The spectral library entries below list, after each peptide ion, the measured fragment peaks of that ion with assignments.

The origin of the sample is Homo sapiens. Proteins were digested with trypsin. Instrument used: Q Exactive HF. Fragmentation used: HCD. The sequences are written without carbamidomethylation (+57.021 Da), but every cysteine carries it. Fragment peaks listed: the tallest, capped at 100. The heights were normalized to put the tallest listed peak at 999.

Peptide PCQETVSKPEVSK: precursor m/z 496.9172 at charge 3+
101.072 (101) <imm. Q>
102.055 (73) <imm. E>
104.053 (134)
110.072 (238)
115.087 (300)
116.071 (63)
120.081 (79)
129.103 (999) <y1-H2O>
130.065 (50)
130.087 (233) <y1-NH3>
131.082 (50)
133.043 (64) <imm. C(cam)>
136.076 (228)
143.082 (281)
145.098 (114)
147.113 (417) <y1>
159.076 (62)
159.092 (71)
161.092 (86)
170.060 (55)
171.077 (118)
171.113 (49)
173.092 (97)
173.128 (57)
175.119 (145)
178.064 (50)
189.087 (75)
199.107 (79)
201.124 (192)
203.950 (60)
207.113 (45)
209.092 (62)
213.086 (46)
216.135 (206) <y2-H2O>
216.737 (92)
217.580 (51)
217.601 (67)
219.079 (114)
227.103 (267)
230.095 (79) <a2>
234.145 (174) <y2>
235.109 (47)
240.134 (54)
253.093 (156)
258.087 (112) <b2>
258.145 (76)
270.144 (64)
272.171 (85)
280.158 (86) <y5++>
283.907 (152)
289.096 (64)
298.138 (59)
301.917 (73)
310.177 (65)
326.170 (95) <internal PEV>
333.212 (86) <y3>
363.187 (54)
382.858 (48)
383.208 (67)
386.148 (82) <b3>
413.201 (53) <internal PEVS>
425.209 (49)
462.254 (45) <y4>
468.294 (43)
478.210 (98)
479.280 (116)
480.257 (73)
489.276 (64)
515.187 (139) <b4>
518.268 (44)
541.296 (67) <y5-H2O>
559.310 (473) <y5>
584.317 (99)
590.325 (79)
598.229 (83) <b5-H2O>
607.322 (52) <y11-H2O++>
607.817 (78) <y11-NH3++>
616.238 (102) <b5>
633.260 (67)
646.328 (62)
677.358 (253)
691.321 (48)
696.348 (106) <y12++>
697.302 (44) <b6-H2O>
704.299 (149)
715.357 (134)
719.333 (56)
748.352 (87)
750.412 (61)
759.407 (54)
774.436 (195) <y7>
777.351 (67)
778.350 (138)
803.365 (85)
818.404 (54)
819.420 (55)
846.404 (105)
848.392 (83)
849.391 (209)
974.554 (46) <y9>
Chance of being right: 99%

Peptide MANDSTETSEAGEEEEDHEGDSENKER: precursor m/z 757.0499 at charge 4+
102.055 (296) <imm. E>
104.053 (243) <imm. M>
104.983 (47)
108.930 (49)
130.068 (128)
161.090 (46) <internal ST-CO>
167.055 (71)
171.076 (124) <internal ST-H2O>
175.090 (307) <a2>
175.118 (147) <y1>
187.071 (112) <internal GE>
189.086 (168) <internal ST>
199.070 (119) <internal SE-H2O>
203.085 (240) <b2>
217.081 (196) <internal SE>
217.464 (327)
230.076 (121) <internal ND>
231.098 (120) <internal TE>
239.095 (71)
258.109 (40) <internal EAG>
259.091 (56) <internal EE>
288.117 (50) <internal SEA>
299.063 (250)
299.096 (66)
300.117 (96) <internal STE-H2O>
301.113 (71) <internal AND>
303.073 (50)
303.103 (47)
318.130 (68) <internal STE>
355.068 (47)
359.025 (59)
359.139 (51)
381.689 (74) <y6++>
400.145 (52)
415.034 (98)
416.658 (45)
429.088 (89)
432.154 (141) <b4>
451.173 (93)
460.175 (61)
503.103 (61)
524.701 (59)
546.300 (68) <y4>
562.235 (62)
585.202 (48)
600.765 (96) <y10++>
605.239 (87)
630.254 (82) <y16+++>
642.353 (135)
653.924 (121) <y17+++>
658.276 (68) <y11++>
691.267 (83)
692.849 (51)
714.259 (46)
722.792 (140) <y12++>
739.371 (46)
749.283 (68) <b7>
762.372 (196) <y6>
775.337 (79)
775.846 (165)
778.318 (78) <y13-H2O++>
787.313 (141) <y13++>
787.816 (171) <y13++ isotope>
833.305 (53) <b8-NH3>
842.835 (121) <y14-H2O++>
850.322 (76) <b8>
851.849 (285) <y14++>
852.837 (95)
901.332 (49)
907.351 (70) <y15-H2O++>
916.366 (132) <y15++>
916.862 (168) <y15++ isotope>
919.326 (74)
934.418 (178) <y8>
935.858 (82) <y16-H2O++>
936.358 (128) <y16-NH3++>
944.398 (56)
944.877 (999) <y16++>
962.407 (45)
971.382 (88) <y17-H2O++>
980.395 (728) <y17++>
1026.414 (50)
1035.907 (154) <y18-H2O++>
1044.896 (183) <y18++>
1045.426 (219)
1063.460 (99) <y9>
1080.410 (67)
1088.436 (331) <y19++>
1130.423 (59) <y20-NH3++>
1131.459 (47)
1138.965 (231) <y20++>
1200.524 (113) <y10>
1203.474 (124) <y21++>
1203.958 (111)
1245.478 (51) <y22-NH3++>
1254.499 (90)
1297.521 (74) <y23++>
1315.534 (62) <y11>
2458.195 (50)
2647.636 (46)
Chance of being right: 99%